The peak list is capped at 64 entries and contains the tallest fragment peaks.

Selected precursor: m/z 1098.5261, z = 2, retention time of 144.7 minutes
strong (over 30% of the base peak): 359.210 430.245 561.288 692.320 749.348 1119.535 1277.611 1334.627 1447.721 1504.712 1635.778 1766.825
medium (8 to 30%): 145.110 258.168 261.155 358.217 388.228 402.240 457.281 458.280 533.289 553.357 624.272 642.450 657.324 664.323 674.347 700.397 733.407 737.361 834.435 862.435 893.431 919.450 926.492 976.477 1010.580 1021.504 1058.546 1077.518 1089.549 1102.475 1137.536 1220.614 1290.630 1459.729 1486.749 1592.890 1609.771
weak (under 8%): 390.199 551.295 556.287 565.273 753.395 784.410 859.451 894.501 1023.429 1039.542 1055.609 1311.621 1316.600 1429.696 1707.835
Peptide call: [iTRAQ4plex]-VDAMMGIGGTPEGVISAC[Methylthio]AAR
Probability: 0.99
Lower-ranked matches: none
Modifications: an iTRAQ 4-plex tag on the N-terminus and methylthio (MMTS) blocking on C18 | Formula: C87[13C]3H154N25[15N]O29S4 | Calculated monoisotopic mass: 2195.0329 Da | Intensity explained: 75% | Bonds covered: 12 of 20 | Protein's organism: Acidithiobacillus ferrooxidans | Order not shown by the fragments: V1-D2, P11-E12, G13-V14, S16-R21
Annotation: {"624.27": "y6", "737.36": "y7", "893.43": "y9", "1119.54": "y11", "1277.61": "y13", "1334.63": "y14", "1447.72": "y15", "1504.71": "y16", "1635.78": "y17", "1766.83": "y18", "359.21": "b2", "430.25": "b3", "561.29": "b4", "692.32": "b5", "749.35": "b6", "862.44": "b7", "919.45": "b8", "976.48": "b9", "1077.52": "b10", "1459.73": "b14", "1316.60": "y14-H2O", "1429.70": "y15-H2O", "1486.75": "y16-H2O", "402.24": "a3", "533.29": "a4", "834.44": "a7", "145.11": "intact tag"}

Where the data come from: The sample was prepared from Acidithiobacillus ferrooxidans ATCC 53993. Cells washed, sonicated; proteins precipitated, reduced (TCEP), alkylated (MMTS), trypsin-digested, iTRAQ 4-plex labelled (114 control, 115 adapted 100 mM CdSO4, 116 75 mM CdSO4 shock), pooled; nanoLC C18 250 min gradient, TripleTOF 5600 IDA. Protein digestion was performed with trypsin. MS/MS acquired on TripleTOF 5600.